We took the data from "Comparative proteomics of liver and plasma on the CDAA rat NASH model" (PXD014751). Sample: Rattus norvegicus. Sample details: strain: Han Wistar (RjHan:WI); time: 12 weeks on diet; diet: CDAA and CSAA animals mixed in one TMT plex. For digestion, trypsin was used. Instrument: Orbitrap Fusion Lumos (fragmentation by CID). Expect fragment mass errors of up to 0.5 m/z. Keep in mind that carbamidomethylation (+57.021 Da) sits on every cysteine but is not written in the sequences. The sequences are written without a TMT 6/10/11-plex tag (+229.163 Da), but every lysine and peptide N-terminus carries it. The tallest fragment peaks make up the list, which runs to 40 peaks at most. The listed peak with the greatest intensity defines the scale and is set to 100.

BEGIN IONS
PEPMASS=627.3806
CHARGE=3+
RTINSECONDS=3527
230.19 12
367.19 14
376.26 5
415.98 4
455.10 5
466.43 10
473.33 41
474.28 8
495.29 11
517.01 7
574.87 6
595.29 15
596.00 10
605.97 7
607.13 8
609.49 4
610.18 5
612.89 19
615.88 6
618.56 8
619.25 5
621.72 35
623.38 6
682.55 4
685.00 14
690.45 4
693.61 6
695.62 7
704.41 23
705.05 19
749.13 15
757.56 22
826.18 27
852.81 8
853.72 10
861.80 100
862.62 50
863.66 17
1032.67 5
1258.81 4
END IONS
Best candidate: HQQPQTTKPK
Certainty: 99%
Other contenders: -
Mods: only the fixed ones
Chemical formula: C75[13C]12H145N20[15N]3O22
Cleavages seen: 6 of 9
Species: Rattus norvegicus
Neutral mass: 1879.120 Da
Peptide ends: one end was not made by the enzyme
Labelled peaks: y1 (376.26); y2 (473.33); y5 (1032.67); y8^2 (693.61); y9^2 (757.56); b1 (367.19); b2 (495.29); b3 (623.38); b8^2 (704.41); b8-H2O^2 (695.62); a3 (595.29); b6-H2O^2 or y4^2 (466.43); parent-H2O^3 (621.72); y2 13C (474.28)